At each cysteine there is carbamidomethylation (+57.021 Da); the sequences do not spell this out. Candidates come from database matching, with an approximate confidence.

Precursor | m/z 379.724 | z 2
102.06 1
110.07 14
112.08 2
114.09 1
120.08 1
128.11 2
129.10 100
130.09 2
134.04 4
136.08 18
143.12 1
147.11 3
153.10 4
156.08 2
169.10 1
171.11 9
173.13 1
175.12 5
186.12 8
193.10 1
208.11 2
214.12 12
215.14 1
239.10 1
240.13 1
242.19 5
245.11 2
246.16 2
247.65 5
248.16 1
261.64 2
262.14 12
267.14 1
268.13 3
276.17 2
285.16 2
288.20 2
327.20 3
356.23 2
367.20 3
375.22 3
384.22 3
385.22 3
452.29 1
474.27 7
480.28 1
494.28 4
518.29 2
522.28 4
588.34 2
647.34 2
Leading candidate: LGVNLN(deam)K
Estimated confidence: very likely
Could also be: LGLVNDK [long shot]
The evidence is split between these peptides.
Modified residues: deamidation on N6
Intensity explained: 55%
Protein: Failed axon connections homolog, metaxin like GST domain containing (FAXC, A0A9L0R109)
Residues: 171-177
Measured neutral mass: 757.433 Da
Annotated peaks for the first candidate: y1 at 147.11, y2 at 262.14, y3 at 375.22, y5 at 588.34, b2 at 171.11, b4 at 384.22, y1-H2O at 129.10, y1-NH3 at 130.09, y2-NH3 at 245.11, b2-H2O at 153.10, b4-NH3 at 367.20, b5-NH3 at 480.28, a2 at 143.12, a3 at 242.19, a4 at 356.23

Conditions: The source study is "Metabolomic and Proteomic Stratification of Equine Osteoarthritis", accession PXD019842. Sample species: Equus caballus. Recorded for this sample: material: synovial fluid; extract: ProteoMiner depleted. The digestion used trypsin. These spectra were measured on Q Exactive.